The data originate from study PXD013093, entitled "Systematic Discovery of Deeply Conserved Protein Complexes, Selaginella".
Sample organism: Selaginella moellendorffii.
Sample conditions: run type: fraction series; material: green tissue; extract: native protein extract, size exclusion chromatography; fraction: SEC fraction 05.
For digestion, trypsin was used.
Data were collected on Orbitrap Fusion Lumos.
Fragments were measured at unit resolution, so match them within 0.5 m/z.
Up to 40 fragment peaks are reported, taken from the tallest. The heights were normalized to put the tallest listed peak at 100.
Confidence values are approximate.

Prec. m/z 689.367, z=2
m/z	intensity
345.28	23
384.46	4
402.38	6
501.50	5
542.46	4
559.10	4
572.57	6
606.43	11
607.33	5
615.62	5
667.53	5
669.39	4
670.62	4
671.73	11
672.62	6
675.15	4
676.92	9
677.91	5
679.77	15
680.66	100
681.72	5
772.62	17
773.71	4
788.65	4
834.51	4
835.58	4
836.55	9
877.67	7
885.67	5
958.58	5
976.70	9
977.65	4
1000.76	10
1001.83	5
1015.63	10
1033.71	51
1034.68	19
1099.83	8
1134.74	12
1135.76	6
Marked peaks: y3 at 345.28, y4 at 402.38, y5 at 501.50, y6 at 572.57, y8 at 772.62, y9 at 885.67, y10 at 1000.76, y11 at 1099.83, b5 at 606.43, b8 at 877.67, b9 at 976.70, b10 at 1033.71, b11 at 1134.74, y4-H2O at 384.46, y7-H2O at 667.53, b7-H2O at 788.65, b9-H2O at 958.58, b10-H2O at 1015.63, parent-H2O(2+) at 680.66, b5 13C at 607.33, y8 13C at 773.71, b9 13C at 977.65, y10 13C at 1001.83, b10 13C at 1034.68, b11 13C at 1135.76
Top hit: DYVDISIAVGTPK
Match confidence: 99%
Formula: C62H100N14O21
Intensity explained: 78%
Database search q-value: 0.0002
Neutral mass: 1376.719 Da
Order not shown by the fragments: D1-Y2, S6-I7, P12-K13